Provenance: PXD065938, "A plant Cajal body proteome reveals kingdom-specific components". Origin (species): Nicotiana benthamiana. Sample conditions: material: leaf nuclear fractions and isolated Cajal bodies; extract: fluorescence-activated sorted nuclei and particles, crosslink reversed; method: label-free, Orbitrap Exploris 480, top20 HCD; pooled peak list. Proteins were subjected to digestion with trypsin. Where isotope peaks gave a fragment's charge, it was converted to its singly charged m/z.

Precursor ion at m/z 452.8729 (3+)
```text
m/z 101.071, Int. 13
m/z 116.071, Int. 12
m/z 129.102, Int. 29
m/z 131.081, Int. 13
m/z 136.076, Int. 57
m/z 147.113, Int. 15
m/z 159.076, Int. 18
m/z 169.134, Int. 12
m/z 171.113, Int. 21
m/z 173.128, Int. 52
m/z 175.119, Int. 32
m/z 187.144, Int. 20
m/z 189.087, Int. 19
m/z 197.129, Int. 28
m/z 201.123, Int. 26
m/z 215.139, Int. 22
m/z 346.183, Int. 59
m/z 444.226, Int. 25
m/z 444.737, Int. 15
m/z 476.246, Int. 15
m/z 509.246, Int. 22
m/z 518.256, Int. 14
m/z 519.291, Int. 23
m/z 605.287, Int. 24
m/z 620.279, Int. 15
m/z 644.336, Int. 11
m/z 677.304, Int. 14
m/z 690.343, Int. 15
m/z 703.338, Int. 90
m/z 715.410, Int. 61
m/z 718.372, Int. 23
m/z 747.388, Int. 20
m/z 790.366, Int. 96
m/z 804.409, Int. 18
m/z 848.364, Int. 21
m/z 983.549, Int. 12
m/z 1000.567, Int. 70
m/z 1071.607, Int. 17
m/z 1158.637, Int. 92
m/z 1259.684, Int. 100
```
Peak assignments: Y immonium at 136.076; y1 at 175.119; y4 at 346.183; y5 at 509.246; b6 at 620.279; b7 at 677.304; b10 at 848.364
Top candidate: REGGYGGGGGYGGGR (confidence 90%)
PTMs: none | Chemical formula: C55H81N21O20 | Monoisotopic mass: 1355.5967 Da | Precursor mass error: +0.1 ppm | Cleavages seen: 5 of 14 | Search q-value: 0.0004 | Precursor neutral mass: 1355.597 Da